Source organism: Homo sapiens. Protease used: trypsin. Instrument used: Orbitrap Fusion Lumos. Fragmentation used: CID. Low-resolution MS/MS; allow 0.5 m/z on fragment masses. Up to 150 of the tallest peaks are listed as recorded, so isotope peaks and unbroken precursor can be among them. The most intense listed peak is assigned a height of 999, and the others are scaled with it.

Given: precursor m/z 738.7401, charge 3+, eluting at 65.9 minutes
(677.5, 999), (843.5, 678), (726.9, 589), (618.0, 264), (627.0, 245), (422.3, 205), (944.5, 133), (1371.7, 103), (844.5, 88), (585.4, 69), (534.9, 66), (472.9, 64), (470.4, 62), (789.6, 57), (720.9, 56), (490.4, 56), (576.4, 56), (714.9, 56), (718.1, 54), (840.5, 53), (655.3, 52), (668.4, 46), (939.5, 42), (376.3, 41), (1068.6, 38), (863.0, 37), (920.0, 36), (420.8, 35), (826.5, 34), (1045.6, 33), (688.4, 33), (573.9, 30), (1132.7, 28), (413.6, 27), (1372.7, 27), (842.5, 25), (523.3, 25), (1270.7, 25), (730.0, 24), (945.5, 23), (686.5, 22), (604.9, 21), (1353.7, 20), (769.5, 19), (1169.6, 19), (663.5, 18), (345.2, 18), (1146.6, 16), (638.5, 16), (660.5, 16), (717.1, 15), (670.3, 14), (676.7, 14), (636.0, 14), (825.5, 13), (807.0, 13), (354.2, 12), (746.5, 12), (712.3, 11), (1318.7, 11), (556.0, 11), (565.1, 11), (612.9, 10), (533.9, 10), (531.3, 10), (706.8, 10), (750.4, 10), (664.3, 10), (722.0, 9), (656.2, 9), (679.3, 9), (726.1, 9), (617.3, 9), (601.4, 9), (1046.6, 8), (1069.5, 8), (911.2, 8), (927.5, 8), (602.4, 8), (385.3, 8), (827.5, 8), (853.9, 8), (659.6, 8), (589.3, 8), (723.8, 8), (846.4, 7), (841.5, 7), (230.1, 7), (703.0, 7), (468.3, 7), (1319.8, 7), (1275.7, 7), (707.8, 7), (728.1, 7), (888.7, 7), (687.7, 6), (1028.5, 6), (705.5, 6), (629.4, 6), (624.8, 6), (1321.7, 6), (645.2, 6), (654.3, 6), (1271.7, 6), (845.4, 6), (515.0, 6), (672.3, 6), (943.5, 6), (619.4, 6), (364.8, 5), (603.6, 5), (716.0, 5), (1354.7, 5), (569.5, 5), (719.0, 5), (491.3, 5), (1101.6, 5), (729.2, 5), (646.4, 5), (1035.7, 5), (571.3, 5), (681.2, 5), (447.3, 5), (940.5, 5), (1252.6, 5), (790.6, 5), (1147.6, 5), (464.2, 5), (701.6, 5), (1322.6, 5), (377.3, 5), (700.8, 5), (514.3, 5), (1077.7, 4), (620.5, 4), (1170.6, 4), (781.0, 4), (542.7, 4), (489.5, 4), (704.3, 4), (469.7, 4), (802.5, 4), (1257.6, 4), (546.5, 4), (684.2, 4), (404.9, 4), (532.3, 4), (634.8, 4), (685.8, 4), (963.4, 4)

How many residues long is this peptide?
Number of residues: 16.

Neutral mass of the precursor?
Taking the proton mass 1.00728 off the m/z and then multiplying by 3 gives 2213.198 Da.

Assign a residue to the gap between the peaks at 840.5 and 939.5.
The spacing of 99.0 matches valine (V), whose residue mass is 99.1.

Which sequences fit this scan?
(+229.16)-VPDEVAVETTTPQQNK(+229.16) [0.99]

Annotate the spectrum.
- y1, 376.3
- y2, 490.4
- y5, 843.5
- y5(2+), 422.3
- y6, 944.5
- y6(2+), 472.9
- y7, 1045.6
- y8(2+), 573.9
- b6, 840.5
- b7, 939.5
- b8, 1068.6
- b8(2+), 534.9
- b9(2+), 585.4
- b10, 1270.7
- b11, 1371.7
- b11(2+), 686.5
- b14(2+), 863.0
- b15(2+), 920.0
- y5-17, 826.5
- b9-18(2+), 576.4
- b10-18(2+), 627.0
- b11-18, 1353.7
- b11-18(2+), 677.5
- y1 isotope, 377.3
- y2 isotope, 491.3
- y5-17 isotope, 827.5
- b6 isotope, 841.5
- y5 isotope, 844.5
- b7 isotope, 940.5
- y6 isotope, 945.5
- y7 isotope, 1046.6
- b8 isotope, 1069.5
- b10 isotope, 1271.7
- b11-18 isotope, 1354.7
- b11 isotope, 1372.7

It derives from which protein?
Isoform 2 of CBP80/20-dependent translation initiation factor (CTIF, O43310-2), residues 358 to 373.

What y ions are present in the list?
y1, y2, y5, y6, y7 and y8.

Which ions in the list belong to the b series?
b6, b7, b8, b9, b10, b11, b14 and b15.